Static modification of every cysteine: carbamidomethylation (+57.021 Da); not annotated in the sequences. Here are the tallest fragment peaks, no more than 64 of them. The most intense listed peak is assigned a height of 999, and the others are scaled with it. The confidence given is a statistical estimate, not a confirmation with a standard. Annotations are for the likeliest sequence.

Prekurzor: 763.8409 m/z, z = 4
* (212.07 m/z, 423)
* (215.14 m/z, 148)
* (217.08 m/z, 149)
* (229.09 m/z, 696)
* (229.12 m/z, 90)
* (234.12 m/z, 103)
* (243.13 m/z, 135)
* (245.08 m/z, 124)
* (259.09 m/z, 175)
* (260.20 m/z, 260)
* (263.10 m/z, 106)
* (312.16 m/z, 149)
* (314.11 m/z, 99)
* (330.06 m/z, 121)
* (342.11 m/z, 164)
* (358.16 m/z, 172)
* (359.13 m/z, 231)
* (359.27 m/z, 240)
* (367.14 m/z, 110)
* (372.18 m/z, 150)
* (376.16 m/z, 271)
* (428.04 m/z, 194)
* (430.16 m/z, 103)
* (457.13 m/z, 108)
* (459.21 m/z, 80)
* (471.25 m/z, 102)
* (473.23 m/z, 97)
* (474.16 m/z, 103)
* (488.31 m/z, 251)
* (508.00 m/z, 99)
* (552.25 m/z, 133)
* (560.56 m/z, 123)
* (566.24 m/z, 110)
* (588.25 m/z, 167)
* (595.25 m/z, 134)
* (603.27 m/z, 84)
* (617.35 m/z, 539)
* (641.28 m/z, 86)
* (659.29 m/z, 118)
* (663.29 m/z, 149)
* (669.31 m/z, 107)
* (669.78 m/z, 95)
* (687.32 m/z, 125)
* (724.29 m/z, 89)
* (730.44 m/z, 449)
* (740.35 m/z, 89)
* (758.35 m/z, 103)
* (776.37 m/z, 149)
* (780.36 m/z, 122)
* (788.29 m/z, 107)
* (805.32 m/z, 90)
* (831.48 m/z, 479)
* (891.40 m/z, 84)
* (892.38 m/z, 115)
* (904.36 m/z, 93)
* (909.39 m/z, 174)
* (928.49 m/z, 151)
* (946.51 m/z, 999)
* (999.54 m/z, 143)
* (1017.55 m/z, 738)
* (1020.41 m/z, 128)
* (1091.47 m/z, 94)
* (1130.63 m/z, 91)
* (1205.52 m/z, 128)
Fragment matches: [(212.07, "b2-NH3"), (215.14, "internal-TL"), (217.08, "internal-DT"), (229.09, "b2"), (229.12, "internal-DI"), (243.13, "internal-LE"), (245.08, "internal-DE"), (259.09, "internal-EE"), (260.20, "y2"), (263.10, "internal-FD"), (358.16, "internal-EDI"), (359.13, "b3-NH3"), (359.27, "y3"), (367.14, "internal-HND"), (372.18, "internal-LEE"), (376.16, "b3"), (430.16, "internal-DENA"), (459.21, "internal-DTLE"), (471.25, "internal-LEEV"), (473.23, "internal-TLEE"), (474.16, "b4-NH3"), (488.31, "y4"), (617.35, "y5"), (730.44, "y6"), (788.29, "b7-NH3"), (805.32, "b7"), (831.48, "y7"), (946.51, "y8"), (999.54, "y9-H2O"), (1017.55, "y9"), (1130.63, "y10")]
Leading candidate: NNFDENAEDIHNDVS[Phospho]QLADTLEEVLK
Chance of being right: 90%
Calculated mass: 3051.3346 Da
Precursor mass error: -0.0 ppm
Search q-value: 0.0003
Precursor neutral mass: 3051.334 Da

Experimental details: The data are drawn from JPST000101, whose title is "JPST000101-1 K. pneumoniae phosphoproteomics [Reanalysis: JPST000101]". Sample from Klebsiella pneumoniae. Digestion of the proteins employed trypsin. Which instrument? TripleTOF 5600.